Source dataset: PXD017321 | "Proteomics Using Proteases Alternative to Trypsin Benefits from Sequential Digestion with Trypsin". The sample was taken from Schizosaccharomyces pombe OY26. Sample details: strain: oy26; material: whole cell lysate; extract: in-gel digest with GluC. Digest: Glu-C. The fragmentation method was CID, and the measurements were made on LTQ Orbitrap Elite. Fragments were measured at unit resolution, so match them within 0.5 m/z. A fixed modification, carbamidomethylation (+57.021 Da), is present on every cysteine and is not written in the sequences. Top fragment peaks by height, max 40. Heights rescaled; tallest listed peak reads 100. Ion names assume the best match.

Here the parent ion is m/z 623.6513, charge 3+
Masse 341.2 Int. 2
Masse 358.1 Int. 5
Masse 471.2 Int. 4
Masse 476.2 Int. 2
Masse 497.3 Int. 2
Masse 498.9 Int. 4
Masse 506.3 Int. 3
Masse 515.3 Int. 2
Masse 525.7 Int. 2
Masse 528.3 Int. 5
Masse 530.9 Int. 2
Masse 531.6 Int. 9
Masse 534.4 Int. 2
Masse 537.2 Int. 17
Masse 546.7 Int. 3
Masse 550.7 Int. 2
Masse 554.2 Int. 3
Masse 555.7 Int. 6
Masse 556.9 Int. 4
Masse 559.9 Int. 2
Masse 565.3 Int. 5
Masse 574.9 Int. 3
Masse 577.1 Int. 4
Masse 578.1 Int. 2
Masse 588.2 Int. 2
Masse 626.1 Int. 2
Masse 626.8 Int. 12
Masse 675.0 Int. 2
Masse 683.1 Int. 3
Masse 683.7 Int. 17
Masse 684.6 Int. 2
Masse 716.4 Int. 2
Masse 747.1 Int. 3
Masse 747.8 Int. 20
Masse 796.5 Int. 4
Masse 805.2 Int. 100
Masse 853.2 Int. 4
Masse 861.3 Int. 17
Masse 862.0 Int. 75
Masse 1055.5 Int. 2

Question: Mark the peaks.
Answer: y3-H2O 358.1; b9++ 528.3; b14+++ 537.2; b10++ 577.1; b11++ 626.8; b12++ 683.7; b13++ 747.8; b14++ 805.2; b15++ 861.3; b9 1055.5

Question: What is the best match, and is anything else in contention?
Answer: KILYGHLDDPVNQDIE
How sure: 99%
Alternative assignments: none

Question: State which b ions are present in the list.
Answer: b9, b10, b11, b12, b13, b14 and b15.

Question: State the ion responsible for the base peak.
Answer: The annotation at m/z 805.2 is b14++, which stands for the first 14 residues (KILYGHLDDPVNQD), charge 2+.

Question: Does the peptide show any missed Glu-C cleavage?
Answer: Zero.